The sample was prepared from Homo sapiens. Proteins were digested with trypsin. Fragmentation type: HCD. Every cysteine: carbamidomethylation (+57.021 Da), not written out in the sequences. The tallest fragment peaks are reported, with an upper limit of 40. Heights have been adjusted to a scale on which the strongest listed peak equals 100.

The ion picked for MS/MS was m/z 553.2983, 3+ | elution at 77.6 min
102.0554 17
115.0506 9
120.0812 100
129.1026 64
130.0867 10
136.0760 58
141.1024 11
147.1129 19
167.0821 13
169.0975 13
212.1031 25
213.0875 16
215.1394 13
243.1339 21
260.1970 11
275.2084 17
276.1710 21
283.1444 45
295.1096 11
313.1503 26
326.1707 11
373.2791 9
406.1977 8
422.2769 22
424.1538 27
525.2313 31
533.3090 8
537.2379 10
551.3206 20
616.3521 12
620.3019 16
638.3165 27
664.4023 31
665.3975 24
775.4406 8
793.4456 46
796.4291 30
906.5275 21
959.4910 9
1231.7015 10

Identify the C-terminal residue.
Lysine, K.

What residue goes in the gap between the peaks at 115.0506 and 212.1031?
With a residue mass of 97.0528, proline (P) matches the gap of 97.0525.

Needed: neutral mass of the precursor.
1656.873 Da, from (m/z − 1.00728) × 3.

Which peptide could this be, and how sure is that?
- [+43.0058]-APNTPDILEIEFKK [99%]

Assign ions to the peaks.
102.06 E immonium | 115.05 b1 | 120.08 F immonium | 129.10 y1-18 | 130.09 y1-17 | 147.11 y1 | 212.10 b2 | 275.21 y2 | 313.15 internal-PNT | 326.17 internal-PDI | 422.28 y3 | 525.23 internal-PNTPD | 533.31 y4-18 | 551.32 y4 | 616.35 y10^2 | 638.32 internal-PNTPDI | 664.40 y5 | 775.44 y6-18 | 793.45 y6 | 906.53 y7 | 1231.70 y10

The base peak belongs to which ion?
Assignment for m/z 120.0812: F immonium, i.e. the immonium ion of phenylalanine.

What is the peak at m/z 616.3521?
The ion y10^2 gives the peak at m/z 616.3521; it corresponds to the last 10 residues (PDILEIEFKK), charge 2+.

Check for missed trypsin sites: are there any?
1: after K13.

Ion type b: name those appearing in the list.
b1 and b2.